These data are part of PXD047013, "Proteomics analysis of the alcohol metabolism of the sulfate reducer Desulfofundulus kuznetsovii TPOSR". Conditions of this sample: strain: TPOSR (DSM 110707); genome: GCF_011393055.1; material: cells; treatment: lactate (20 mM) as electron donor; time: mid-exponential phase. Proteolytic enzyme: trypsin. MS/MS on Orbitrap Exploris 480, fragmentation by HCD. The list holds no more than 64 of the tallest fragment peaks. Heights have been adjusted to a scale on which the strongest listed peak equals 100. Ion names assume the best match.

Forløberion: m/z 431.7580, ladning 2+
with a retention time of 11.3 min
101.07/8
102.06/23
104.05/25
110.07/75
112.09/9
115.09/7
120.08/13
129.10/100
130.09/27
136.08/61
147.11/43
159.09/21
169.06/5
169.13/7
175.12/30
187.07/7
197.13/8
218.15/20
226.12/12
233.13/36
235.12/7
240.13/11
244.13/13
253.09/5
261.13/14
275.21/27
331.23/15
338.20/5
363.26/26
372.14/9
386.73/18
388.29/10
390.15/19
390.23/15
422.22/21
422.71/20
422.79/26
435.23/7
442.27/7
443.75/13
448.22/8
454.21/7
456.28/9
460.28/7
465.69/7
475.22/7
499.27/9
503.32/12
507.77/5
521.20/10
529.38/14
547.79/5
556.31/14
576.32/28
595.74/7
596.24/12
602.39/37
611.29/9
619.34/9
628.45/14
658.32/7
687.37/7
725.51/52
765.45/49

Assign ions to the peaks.
129.10 y1-H2O, 136.08 immonium Y, 765.45 y6, 147.11 y1, 602.39 y5, 233.13 a2, 130.09 y1-NH3, 261.13 b2, 503.32 y4, 388.29 y3, 456.28 internal VDKI, 475.22 b4

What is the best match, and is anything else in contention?
PYVDKIK
Conf.: 0.95
Next best: n/a

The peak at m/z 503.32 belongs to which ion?
That peak, m/z 503.32, is y4: the last 4 residues (DKIK), charge 1+.